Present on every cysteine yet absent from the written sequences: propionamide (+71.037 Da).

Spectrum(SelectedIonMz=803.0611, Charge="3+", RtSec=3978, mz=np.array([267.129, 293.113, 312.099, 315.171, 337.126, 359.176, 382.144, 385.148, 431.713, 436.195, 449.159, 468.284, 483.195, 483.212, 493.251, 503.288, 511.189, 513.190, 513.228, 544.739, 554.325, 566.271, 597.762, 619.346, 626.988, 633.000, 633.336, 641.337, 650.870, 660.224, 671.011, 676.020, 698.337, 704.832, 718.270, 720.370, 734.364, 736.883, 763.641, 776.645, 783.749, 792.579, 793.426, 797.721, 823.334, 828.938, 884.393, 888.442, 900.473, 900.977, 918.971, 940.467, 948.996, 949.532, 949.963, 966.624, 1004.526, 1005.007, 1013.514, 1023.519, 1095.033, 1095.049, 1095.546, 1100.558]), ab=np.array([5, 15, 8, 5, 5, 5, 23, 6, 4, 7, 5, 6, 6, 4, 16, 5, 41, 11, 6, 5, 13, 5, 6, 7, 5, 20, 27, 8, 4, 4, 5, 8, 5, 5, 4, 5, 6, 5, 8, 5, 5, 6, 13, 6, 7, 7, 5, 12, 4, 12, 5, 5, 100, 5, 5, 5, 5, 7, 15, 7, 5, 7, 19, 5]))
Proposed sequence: SMYEPGSALKPFGGPPGDELTTR (high, 90%)
PTMs: none; Formula: C106H163N27O35S; Theoretical neutral mass: 2406.1526 Da; Bond coverage: 9 of 22; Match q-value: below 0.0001; Protein: ARF GTPase-activating protein GIT1 (GIT1, Q9Y2X7); Protein positions: 508-530; Organism: Homo sapiens; Precursor neutral mass: 2406.161 Da; Peptide ends: one end was not made by the enzyme; Residues whose order the peaks leave open: S1-M2, G6-A8, L9-G14, P16-G17, E19-R23
Assignments: 293.11 -> internal YE; 359.18 -> y_6-NH3^2+; 382.14 -> b_3; 483.20 -> a_4; 493.25 -> y_9^2+; 511.19 -> b_4; 619.35 -> y_5; 734.36 -> y_6; 823.33 -> b_8; 888.44 -> y_8; 900.47 -> y_18^2+; 940.47 -> y_19-NH3^2+; 949.00 -> y_19^2+; 1004.53 -> y_20-H2O^2+; 1005.01 -> y_20-NH3^2+; 1013.51 -> y_20^2+; 1095.05 -> y_21^2+

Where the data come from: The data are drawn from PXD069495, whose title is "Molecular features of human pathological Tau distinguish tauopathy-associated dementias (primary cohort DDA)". Organism: Homo sapiens. Experimental condition: material: cerebral cortex; clinical group: chronic traumatic encephalopathy; extract: sarkosyl-insoluble fraction. Digestion: trypsin. The mass spectrometer used for acquisition was timsTOF Pro.